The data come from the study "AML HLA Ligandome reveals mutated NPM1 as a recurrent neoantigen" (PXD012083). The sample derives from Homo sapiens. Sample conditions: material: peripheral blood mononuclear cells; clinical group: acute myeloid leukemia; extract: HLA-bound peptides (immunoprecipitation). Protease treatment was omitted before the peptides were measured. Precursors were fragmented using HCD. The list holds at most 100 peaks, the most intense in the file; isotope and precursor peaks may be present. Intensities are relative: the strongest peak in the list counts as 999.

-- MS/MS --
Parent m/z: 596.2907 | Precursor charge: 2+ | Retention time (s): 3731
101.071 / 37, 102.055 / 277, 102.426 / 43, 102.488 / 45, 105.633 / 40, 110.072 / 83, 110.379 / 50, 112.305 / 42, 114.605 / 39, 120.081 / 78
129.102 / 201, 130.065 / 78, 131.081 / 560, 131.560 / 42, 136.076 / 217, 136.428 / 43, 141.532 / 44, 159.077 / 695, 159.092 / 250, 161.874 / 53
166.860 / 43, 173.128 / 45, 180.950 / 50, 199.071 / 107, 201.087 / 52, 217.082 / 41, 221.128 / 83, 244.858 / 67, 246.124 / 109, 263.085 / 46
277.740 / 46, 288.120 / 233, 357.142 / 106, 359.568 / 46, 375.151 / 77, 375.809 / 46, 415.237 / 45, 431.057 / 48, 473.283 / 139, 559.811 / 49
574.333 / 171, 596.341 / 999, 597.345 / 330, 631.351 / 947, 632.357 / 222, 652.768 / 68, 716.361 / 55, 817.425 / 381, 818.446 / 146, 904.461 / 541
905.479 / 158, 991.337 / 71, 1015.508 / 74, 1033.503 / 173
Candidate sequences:
  SAESWGTGRAVA, probability 99%
Molecular formula: C50H78N16O18; Precursor error: -1.0 ppm; Protein: Large ribosomal subunit protein uL4 (RPL4, P36578); Residues: 63-74; Species: Homo sapiens; Precursor neutral mass: 1190.567 Da; Order taken from the database: S1-A2, G8-A12
Peak labels: 473.28 [y5]; 574.33 [y6]; 631.35 [y7]; 817.43 [y8]; 904.46 [y9]; 1033.50 [y10]; 159.08 [b2]; 288.12 [b3]; 375.15 [b4]; 1015.51 [y10-H2O]; 357.14 [b4-H2O]; 131.08 [a2]; 199.07 [ES-H2O internal]; 201.09 [AE internal]; 217.08 [ES internal]; 102.06 [imm(E)]; 159.09 [imm(W)]; 632.36 [y7 M+1]